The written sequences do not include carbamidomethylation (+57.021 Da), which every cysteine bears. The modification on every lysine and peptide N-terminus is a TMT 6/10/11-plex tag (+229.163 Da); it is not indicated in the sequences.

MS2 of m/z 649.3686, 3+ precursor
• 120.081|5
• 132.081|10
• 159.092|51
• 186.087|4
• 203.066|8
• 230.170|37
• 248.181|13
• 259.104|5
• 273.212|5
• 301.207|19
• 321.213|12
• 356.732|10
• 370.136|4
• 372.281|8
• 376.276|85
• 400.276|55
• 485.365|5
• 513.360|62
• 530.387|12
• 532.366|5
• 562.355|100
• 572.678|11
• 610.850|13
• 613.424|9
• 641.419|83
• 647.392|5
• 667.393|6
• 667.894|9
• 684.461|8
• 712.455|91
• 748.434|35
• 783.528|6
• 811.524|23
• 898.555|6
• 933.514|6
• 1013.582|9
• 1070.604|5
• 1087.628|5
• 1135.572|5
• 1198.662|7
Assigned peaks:
376.276	y1 +K
562.355	y2 +W
748.434	y3 +W
933.514	y5 +GQ
1135.572	y7 +SD
301.207	b1 +A
400.276	b2 +V
513.360	b3 +L
641.419	b4 +Q
712.455	b5 +A
811.524	b6 +V
898.555	b7 +S
1013.582	b8 +D
1070.604	b9 +G
1198.662	b10 +Q
273.212	a1
372.281	a2
485.365	a3
613.424	a4
684.461	a5
783.528	a6
186.087	int GQ
203.066	int SD
159.092	imm W
230.170	cleaved tag
Top hit: AVLQAVSDGQWWK
Probability correct: 99%
Modifications: only the fixed ones; Molecular formula: C85[13C]8H142N20[15N]2O23; Error: +0.6 ppm; Backbone bonds with an ion: 12 of 12; Observed mass: 1945.084 Da; Stretches of unproven order: none

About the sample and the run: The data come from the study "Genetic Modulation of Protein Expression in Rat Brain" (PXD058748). Sample origin: Rattus norvegicus. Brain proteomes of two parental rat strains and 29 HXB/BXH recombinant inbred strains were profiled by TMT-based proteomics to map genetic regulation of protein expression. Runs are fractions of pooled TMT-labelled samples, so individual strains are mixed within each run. Conditions of this sample: material: whole brain. The peptides come from proteins digested with trypsin. Instrument: Orbitrap Fusion (fragmentation by HCD).